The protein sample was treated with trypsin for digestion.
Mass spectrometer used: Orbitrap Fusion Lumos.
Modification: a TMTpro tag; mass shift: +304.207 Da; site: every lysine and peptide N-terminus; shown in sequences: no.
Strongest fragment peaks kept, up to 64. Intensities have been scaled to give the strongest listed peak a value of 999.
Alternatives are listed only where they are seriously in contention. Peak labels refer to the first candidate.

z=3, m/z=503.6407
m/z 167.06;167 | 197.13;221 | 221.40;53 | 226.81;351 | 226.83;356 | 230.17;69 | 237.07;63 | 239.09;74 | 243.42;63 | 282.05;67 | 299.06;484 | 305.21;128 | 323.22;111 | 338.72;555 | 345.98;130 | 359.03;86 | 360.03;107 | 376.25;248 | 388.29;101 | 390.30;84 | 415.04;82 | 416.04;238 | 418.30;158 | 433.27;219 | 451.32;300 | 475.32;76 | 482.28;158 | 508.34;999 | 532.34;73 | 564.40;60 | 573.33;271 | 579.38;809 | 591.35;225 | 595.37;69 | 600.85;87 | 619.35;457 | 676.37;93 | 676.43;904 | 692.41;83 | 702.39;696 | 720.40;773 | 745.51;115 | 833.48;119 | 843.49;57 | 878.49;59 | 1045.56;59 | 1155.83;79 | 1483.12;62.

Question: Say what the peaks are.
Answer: 451.32 [y1]; 508.34 [y2]; 579.38 [y3]; 676.43 [y4]; 338.72 [y4++]; 376.25 [b1]; 433.27 [b2]; 619.35 [b3]; 720.40 [b4]; 833.48 [b5]; 702.39 [b4-H2O]; 591.35 [a3]; 692.41 [a4]; 305.21 [tag ion]

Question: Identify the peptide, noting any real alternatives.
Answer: AGWTLPAGK
Reliability: secure
Next best: -

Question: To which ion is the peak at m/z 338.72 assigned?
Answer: The peak at m/z 338.72 is y4++: the last 4 residues (PAGK), charge 2+.

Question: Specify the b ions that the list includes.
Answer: b1, b2, b3, b4 and b5.

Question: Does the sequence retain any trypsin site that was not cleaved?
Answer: Zero.